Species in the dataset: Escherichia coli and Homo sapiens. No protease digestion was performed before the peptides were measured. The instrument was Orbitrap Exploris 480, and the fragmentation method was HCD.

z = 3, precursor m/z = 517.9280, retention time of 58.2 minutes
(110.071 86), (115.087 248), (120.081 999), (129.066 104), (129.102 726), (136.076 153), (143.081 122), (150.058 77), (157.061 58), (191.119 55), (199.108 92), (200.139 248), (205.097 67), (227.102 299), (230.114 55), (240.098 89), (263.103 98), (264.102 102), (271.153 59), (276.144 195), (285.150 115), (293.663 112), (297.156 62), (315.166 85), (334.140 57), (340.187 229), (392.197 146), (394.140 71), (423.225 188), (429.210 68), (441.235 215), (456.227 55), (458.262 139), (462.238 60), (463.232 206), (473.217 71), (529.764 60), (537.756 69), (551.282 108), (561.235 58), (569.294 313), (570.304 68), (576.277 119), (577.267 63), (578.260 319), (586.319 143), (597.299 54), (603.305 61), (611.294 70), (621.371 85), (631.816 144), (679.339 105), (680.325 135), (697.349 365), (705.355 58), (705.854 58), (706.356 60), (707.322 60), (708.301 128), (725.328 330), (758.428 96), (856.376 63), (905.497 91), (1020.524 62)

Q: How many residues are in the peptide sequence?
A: Number of residues: 14.

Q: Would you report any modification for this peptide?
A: No, none to report.

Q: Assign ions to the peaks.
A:
120.081 → imm F
115.087 → a2
136.076 → imm Y
631.816 → y11^2
143.081 → b2
758.428 → y6
905.497 → y7
110.071 → imm H
621.371 → y5
1020.524 → y8
603.305 → y10^2
706.356 → y12^2 M+2
705.854 → y12^2 M+1
705.355 → y12^2

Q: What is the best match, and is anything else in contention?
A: AAFGANDFHRIYIG [99%]
Likely co-fragmented peptide: PELTQQMFDAKNM [z=3] - y1 150.058, b2 227.102, y2 264.102, b3 340.187, y3 392.197, b4 441.235, y4 463.232, b5 569.294, y5 578.260, b6 697.349, y6 725.328